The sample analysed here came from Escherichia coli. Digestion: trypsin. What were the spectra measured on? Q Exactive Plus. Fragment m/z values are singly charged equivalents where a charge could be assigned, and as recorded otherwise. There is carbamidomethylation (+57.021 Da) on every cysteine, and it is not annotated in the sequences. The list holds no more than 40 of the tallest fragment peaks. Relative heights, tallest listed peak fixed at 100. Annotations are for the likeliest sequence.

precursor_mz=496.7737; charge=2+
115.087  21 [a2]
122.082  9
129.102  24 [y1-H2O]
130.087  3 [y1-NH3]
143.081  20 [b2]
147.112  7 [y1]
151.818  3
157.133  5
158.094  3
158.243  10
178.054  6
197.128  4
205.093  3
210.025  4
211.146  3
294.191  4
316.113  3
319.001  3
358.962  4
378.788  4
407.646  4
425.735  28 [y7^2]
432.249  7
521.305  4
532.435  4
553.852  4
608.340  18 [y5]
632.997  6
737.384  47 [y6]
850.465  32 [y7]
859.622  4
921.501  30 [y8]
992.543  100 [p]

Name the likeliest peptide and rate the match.
AAIEKFGEK 99%

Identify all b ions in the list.
b2.